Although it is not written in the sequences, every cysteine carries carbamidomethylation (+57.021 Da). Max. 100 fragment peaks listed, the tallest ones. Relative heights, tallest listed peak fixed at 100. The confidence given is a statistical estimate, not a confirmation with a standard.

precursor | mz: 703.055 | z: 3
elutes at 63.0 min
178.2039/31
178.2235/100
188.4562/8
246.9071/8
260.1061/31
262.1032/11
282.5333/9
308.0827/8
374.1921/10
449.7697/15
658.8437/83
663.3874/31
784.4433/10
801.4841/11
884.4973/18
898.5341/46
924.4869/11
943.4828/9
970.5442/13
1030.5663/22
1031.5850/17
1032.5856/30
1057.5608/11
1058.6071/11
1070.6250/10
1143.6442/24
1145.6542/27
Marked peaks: 801.4841 y7, 898.5341 y8, 449.7697 y8^2+, 1070.6250 y10, 924.4869 b17^2+
Rank 1: APPLK(+114.04)SSNQTAPSLNNIIK
Match confidence: low, 60%
Lower-ranked matches: anything else - low, 40%
Measured neutral mass: 2106.143 Da

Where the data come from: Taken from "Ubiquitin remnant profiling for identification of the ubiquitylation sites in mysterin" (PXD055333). The sample was sourced from Homo sapiens. The sample: strain: HEK293T; material: cells; genotype: mysterin RING finger and ATPase mutant (H4014N/K2426A/K2775A) overexpression; extract: K-ε-GG ubiquitin remnant peptide enrichment. Protein cleavage by trypsin. Spectra from Orbitrap Fusion Lumos, fragmentation method HCD.